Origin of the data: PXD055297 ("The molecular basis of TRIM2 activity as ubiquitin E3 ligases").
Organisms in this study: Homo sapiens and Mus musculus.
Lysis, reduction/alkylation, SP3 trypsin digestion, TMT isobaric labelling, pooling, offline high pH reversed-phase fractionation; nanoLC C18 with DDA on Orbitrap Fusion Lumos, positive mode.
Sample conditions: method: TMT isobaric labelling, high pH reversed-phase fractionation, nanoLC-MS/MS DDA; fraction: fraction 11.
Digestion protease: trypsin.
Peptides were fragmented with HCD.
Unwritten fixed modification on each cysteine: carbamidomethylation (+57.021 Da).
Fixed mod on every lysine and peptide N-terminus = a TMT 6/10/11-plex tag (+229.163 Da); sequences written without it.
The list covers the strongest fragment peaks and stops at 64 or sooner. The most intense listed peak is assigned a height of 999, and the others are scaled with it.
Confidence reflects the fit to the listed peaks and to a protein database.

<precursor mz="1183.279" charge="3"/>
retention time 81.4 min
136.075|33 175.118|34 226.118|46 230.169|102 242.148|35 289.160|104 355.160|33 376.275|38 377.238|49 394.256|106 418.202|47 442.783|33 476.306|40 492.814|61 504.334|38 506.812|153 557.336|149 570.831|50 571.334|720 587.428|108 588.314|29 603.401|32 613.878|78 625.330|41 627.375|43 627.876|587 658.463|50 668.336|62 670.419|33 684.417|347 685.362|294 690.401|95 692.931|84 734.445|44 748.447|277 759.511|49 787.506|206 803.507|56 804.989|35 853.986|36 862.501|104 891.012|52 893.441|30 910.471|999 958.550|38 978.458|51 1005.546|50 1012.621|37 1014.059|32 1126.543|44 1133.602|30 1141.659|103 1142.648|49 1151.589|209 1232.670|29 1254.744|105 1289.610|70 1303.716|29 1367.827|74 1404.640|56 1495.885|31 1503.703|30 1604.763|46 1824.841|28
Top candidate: KAEPQELLQLDGYTVDYTDPQPGLEGGR
Estimated confidence: very high, 99%
Elemental formula: C151[13C]8H249N37[15N]2O52; Calculated mass: 3546.8248 Da; Matched intensity: 79%; Bond coverage: 23 of 27; Precursor neutral mass: 3546.815 Da
Peak identities:
immonium Y: 136.075
y1: 175.118
int PQ: 226.118
cleaved tag: 230.169
int LQ: 242.148
y3: 289.160
int EPQ: 355.160
b3²⁺: 394.256
y4: 418.202
b4²⁺: 442.783
b5²⁺: 506.812
b6²⁺: 571.334
b1: 587.428
y6: 588.314
b7²⁺: 627.876
b2: 658.463
y7-NH3: 668.336
b8²⁺: 684.417
y7: 685.362
b9²⁺: 748.447
a3: 759.511
b3: 787.506
b10²⁺: 804.989
b11-NH3²⁺: 853.986
b11²⁺: 862.501
b12²⁺: 891.012
y9-NH3: 893.441
y9: 910.471
b5: 1012.621
b14-H2O²⁺: 1014.059
y11: 1126.543
b6: 1141.659
b7: 1254.744
y12: 1289.610
b8: 1367.827
y13: 1404.640
b9: 1495.885
y14: 1503.703
y15: 1604.763
y17: 1824.841